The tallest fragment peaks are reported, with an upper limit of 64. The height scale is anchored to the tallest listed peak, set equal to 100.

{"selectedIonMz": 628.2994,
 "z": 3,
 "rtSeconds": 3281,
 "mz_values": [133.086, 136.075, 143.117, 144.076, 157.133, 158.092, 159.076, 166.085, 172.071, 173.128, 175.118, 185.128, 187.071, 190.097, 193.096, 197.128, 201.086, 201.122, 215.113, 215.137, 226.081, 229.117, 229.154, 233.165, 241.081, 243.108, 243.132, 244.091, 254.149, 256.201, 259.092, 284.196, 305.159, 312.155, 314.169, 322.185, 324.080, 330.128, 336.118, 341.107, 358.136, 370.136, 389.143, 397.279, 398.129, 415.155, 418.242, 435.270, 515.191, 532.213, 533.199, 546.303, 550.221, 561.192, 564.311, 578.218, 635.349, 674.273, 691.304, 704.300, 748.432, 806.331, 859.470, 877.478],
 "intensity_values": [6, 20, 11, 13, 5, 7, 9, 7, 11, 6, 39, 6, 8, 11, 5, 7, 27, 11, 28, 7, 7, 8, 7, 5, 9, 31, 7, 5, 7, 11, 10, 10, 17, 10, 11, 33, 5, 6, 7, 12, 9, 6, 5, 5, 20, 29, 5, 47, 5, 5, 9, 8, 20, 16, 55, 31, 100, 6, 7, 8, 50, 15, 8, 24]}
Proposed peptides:
1) [Carbamidomethyl]-NADGYIDAEELAEIFR [more likely than not]
Neutral mass: 1881.876 Da
Identified fragments: 136.075 is Y immonium, 144.076 is a1, 157.133 is internal LA-CO, 158.092 is y1-NH3, 159.076 is internal AD-CO, 172.071 is b1, 175.118 is y1, 185.128 is internal LA, 187.071 is internal AD, 201.086 is internal AE, 201.122 is internal ID-CO, 215.113 is a2, 215.137 is internal EL-CO, 226.081 is b2-NH3, 229.117 is internal ID, 241.081 is internal EE-H2O, 243.108 is b2, 243.132 is internal EL, 244.091 is internal ADG, 259.092 is internal EE, 305.159 is y2-NH3, 314.169 is internal ELA, 322.185 is y2, 330.128 is internal AEE, 336.118 is internal DGY, 341.107 is b3-NH3, 358.136 is b3, 398.129 is b4-NH3, 415.155 is b4, 418.242 is y3-NH3, 435.270 is y3, 546.303 is y4-H2O, 550.221 is a5, 561.192 is b5-NH3, 564.311 is y4, 578.218 is b5, 635.349 is y5, 674.273 is b6-NH3, 691.304 is b6, 748.432 is y6, 806.331 is b7, 859.470 is y7-H2O, 877.478 is y7

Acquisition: Enzyme: trypsin. Spectra were acquired by HCD fragmentation.